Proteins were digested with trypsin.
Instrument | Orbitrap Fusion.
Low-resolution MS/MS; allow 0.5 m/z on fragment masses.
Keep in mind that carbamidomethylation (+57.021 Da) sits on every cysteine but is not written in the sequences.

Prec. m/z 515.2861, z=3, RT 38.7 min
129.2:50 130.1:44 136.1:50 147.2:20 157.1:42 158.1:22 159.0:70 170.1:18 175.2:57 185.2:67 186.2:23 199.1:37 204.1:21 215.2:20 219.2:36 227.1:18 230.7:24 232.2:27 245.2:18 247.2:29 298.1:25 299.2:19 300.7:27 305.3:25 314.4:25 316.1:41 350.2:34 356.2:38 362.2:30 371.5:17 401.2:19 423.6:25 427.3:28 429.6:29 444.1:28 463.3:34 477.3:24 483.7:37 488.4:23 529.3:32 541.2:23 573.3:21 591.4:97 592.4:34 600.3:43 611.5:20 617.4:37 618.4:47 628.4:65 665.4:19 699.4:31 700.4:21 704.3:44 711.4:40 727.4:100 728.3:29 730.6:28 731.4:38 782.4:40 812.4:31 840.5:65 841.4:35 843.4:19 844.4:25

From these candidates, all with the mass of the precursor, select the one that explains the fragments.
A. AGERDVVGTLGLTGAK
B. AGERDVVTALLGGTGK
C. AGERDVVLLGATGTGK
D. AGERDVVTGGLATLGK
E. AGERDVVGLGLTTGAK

AGERDVVLLGATGTGK, choice C.

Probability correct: 99%
Identified fragments: 147.2: y1+, 204.1: y2+, 305.3: y3+, 362.2: y4+, 463.3: y5+, 232.2: y5++, 591.4: y7+, 704.3: y8+, 529.3: b5+, 628.4: b6+, 727.4: b7+, 840.5: b8+, 477.3: b9++, 699.4: b15++, 573.3: y7-H2O+, 611.5: b13-H2O++, 129.2: b2+ or y1-H2O+, 592.4: y7+ iso1, 728.3: b7+ iso1, 841.4: b8+ iso1